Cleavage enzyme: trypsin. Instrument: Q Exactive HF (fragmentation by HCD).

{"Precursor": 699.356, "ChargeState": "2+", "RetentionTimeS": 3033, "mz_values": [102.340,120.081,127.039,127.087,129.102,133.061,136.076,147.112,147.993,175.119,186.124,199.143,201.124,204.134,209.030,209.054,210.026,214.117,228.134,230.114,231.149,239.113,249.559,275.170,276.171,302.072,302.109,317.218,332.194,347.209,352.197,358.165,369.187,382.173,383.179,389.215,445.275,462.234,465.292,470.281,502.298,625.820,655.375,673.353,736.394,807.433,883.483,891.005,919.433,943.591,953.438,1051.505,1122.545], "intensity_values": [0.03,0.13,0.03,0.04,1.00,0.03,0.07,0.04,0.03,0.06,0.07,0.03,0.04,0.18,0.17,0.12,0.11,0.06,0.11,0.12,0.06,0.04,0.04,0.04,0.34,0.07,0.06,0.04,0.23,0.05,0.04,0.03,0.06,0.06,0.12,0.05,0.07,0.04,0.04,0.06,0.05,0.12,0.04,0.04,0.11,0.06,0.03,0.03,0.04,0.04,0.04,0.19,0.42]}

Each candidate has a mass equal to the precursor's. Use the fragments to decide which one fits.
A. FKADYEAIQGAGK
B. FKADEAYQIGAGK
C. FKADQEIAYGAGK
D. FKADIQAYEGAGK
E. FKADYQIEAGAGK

The answer is B.

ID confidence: 99%
Peak assignments: 147.112 [y1 +K], 204.134 [y2 +G], 275.170 [y3 +A], 332.194 [y4 +G], 445.275 [y5 +I], 736.394 [y7 +YQ], 807.433 [y8 +A], 1051.505 [y10 +DE], 1122.545 [y11 +A], 625.820 [y12++ +K], 276.171 [b2 +FK], 347.209 [b3 +A], 462.234 [b4 +D], 953.438 [b8], 129.102 [y1-H2O], 186.124 [y2-H2O], 120.081 [immonium F], 136.076 [immonium Y]